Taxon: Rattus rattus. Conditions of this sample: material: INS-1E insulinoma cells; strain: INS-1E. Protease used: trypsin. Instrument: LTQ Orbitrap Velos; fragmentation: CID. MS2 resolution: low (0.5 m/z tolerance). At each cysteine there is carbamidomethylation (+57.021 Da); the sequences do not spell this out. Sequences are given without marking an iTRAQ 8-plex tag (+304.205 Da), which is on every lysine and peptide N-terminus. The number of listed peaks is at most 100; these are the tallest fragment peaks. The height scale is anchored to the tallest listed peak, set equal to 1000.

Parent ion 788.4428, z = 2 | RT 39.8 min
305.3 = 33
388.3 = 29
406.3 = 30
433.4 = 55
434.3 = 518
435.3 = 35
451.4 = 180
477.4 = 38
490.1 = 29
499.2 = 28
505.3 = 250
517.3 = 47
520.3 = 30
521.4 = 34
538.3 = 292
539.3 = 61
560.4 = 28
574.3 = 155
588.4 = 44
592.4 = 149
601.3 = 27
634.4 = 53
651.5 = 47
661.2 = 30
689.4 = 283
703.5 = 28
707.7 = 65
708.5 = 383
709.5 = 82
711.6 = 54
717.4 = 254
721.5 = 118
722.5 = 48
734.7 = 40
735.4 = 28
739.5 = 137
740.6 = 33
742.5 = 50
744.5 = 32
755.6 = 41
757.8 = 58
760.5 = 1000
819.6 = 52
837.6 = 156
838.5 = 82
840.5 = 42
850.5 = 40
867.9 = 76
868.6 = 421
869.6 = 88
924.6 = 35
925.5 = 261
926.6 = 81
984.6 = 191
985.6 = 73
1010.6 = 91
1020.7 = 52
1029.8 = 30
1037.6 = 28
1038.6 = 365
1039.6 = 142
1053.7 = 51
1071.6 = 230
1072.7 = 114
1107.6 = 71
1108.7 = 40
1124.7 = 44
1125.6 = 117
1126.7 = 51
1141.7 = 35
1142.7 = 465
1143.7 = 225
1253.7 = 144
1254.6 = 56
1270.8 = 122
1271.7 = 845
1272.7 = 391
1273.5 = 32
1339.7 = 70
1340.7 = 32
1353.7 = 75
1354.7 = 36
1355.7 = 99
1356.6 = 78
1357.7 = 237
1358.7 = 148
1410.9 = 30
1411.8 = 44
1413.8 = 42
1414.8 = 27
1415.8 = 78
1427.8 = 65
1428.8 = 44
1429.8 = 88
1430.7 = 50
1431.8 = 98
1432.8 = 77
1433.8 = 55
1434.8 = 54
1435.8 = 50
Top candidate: EASFEGISK (99%)
Mods: only the fixed ones | Formula: C56[13C]14H114N16[15N]2O22 | Calculated monoisotopic mass: 1574.8765 Da | Mass error: -3.5 ppm | Bonds covered: 8 of 8 | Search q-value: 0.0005 | Protein: Xaa-Pro dipeptidase (Pepd, Q5I0D7)
Peak annotations: 434.3 -> b1, 1142.7 -> y8, 868.6 -> b5, 708.5 -> y4, 1038.6 -> b7, 538.3 -> y2, 925.5 -> b6, 505.3 -> b2, 1071.6 -> y7, 1143.7 -> y8 M+1, 984.6 -> y6, 451.4 -> y1, 837.6 -> y5, 574.3 -> b3-18, 592.4 -> b3, 1039.6 -> b7 M+1, 739.5 -> b4, 721.5 -> b4-18, 1125.6 -> b8, 1072.7 -> y7 M+1, 1010.6 -> a7, 869.6 -> b5 M+1, 838.5 -> y5 M+1, 709.5 -> y4 M+1, 926.6 -> b6 M+1, 985.6 -> y6 M+1, 1107.6 -> b8-18, 539.3 -> y2 M+1, 433.4 -> y1-18, 634.4 -> y3-17, 1020.7 -> b7-18, 1126.7 -> b8 M+1, 1053.7 -> y7-18, 722.5 -> b4-18 M+1, 651.5 -> y3, 1124.7 -> y8-18, 840.5 -> a5, 850.5 -> b5-18, 1108.7 -> b8-18 M+1, 477.4 -> a2, 435.3 -> b1 M+1, 521.4 -> y2-17, 740.6 -> b4 M+1, 406.3 -> a1